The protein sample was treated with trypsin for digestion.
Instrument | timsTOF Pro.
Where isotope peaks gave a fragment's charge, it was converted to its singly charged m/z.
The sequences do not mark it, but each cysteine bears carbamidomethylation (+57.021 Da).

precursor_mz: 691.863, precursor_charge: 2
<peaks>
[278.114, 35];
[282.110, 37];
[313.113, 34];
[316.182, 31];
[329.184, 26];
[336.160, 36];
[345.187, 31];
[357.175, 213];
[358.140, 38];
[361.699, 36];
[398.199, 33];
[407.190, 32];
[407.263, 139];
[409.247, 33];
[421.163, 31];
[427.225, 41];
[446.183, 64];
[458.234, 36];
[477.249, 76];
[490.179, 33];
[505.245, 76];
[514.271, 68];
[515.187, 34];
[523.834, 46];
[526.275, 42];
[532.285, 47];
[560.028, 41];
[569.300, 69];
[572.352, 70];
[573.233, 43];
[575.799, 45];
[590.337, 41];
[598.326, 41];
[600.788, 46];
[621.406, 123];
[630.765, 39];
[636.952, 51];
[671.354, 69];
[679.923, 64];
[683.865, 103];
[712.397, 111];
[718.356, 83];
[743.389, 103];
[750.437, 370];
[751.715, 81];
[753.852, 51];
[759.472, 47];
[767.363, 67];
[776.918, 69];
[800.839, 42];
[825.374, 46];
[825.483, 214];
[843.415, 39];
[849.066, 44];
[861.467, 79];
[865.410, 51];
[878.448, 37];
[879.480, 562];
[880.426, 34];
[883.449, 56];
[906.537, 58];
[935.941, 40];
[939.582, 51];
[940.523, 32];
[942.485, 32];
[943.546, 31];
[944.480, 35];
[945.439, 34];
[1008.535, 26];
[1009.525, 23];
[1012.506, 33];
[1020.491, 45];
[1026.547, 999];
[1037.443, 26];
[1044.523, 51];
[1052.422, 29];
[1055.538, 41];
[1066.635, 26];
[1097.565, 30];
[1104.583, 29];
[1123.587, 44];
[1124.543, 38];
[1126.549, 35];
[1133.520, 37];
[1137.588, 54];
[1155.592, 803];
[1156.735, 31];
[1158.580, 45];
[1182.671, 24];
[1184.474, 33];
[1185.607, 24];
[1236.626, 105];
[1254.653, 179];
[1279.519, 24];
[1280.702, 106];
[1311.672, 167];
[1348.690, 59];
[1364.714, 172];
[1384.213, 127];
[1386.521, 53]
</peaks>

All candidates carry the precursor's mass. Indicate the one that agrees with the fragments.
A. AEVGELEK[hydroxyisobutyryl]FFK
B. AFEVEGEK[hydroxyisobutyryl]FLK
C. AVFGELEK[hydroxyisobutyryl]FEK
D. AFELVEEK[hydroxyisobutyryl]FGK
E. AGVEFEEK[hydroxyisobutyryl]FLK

Option E, AGVEFEEK[hydroxyisobutyryl]FLK.

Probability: 90%
Labelled peaks: a4+ = 329.184, b4+ = 357.175, y3+ = 407.263, y8-H2O++ = 569.300, y5+ = 750.437, y6-H2O+ = 861.467, y6+ = 879.480, y7-H2O+ = 1008.535, y7-NH3+ = 1009.525, y7+ = 1026.547, y8-H2O+ = 1137.588, y8+ = 1155.592, b10+ = 1236.626, y9+ = 1254.653, y10+ = 1311.672